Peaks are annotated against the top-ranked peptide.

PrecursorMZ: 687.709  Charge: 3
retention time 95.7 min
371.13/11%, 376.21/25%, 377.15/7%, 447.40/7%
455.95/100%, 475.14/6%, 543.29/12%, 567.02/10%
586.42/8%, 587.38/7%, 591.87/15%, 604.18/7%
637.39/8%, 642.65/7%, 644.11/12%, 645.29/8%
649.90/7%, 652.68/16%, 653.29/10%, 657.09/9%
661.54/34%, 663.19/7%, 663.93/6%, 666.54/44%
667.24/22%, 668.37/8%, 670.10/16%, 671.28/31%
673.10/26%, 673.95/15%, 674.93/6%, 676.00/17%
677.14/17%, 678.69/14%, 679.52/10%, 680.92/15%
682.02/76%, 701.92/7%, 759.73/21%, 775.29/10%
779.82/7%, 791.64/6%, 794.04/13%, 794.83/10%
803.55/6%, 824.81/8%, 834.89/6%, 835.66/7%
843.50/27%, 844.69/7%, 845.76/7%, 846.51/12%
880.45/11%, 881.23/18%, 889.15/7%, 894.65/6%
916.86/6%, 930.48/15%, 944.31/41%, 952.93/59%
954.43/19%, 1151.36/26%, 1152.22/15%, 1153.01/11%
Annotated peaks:
371.13 y3
455.95 y8^2
644.11 y11^2
824.81 y14^2
881.23 y15^2
543.29 b3
775.29 b5
894.65 b14^2
944.31 b15^2
682.02 precursor-H2O^3
Proposed peptides:
1) (tmt)-ALETMNFDVINGRPVR 99%
Intensity explained: 28%
Backbone bonds with an ion: 8 of 15
Organism: Mus musculus
Observed mass: 2060.105 Da

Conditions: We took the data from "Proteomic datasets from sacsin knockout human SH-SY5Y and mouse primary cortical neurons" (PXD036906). Sample from Mus musculus. The study asks how loss of sacsin, the protein mutated in the inherited cerebellar ataxia ARSACS, causes cellular deficits. Sacsin knockout and wild type human SH-SY5Y cells and mouse primary cortical neurons were profiled by proteome, phosphoproteome, kinome and surfaceome analyses. The single run here is a TMT-multiplexed primary neuron proteome search result that combines both genotypes. Digestion of the proteins employed trypsin. Fragmented using CID. Low-resolution MS/MS; allow 0.5 m/z on fragment masses.